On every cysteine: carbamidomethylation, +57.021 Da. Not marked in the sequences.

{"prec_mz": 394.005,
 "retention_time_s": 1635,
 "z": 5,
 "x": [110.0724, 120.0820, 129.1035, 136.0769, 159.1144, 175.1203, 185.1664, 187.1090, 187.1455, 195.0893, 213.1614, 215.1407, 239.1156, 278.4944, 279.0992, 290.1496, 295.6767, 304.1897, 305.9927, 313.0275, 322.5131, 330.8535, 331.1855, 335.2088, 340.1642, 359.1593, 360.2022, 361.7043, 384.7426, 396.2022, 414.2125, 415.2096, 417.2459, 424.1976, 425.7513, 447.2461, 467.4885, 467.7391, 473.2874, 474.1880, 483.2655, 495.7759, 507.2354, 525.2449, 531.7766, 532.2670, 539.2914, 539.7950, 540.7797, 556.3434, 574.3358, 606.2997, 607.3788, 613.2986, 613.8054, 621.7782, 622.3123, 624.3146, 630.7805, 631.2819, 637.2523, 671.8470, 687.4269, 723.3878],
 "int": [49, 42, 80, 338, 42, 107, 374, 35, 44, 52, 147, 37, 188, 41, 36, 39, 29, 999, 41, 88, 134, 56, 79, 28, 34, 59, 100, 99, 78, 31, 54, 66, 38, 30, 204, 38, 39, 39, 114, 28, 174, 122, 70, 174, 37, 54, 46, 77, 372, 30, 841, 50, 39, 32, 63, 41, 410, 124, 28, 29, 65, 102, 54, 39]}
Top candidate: VTHTGQVYDDKDYRRI (90%)
Elemental formula: C85H132N26O28
Monoisotopic mass: 1964.9704 Da
Bond coverage: 7 of 15
Taxon: Homo sapiens
Fragment ions:
110.07  imm. H
136.08  imm. Y
239.12  int(TH)
279.10  int(YD)
295.68  y4-NH3++
304.19  y4++
322.51  y7+++
340.16  int(THT)
359.16  int(DDK)
361.70  y5++
415.21  y9+++
424.20  int(HTGQ)
425.75  y6++
474.19  int(DDKD)
483.27  y7++
531.78  y8-H2O++
532.27  y8-NH3++
540.78  y8++
606.30  b6-H2O
607.38  y4
622.31  y9++
624.31  b6
671.85  y10++
723.39  b7

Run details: Species of origin: Homo sapiens. The spectra were recorded with HCD fragmentation.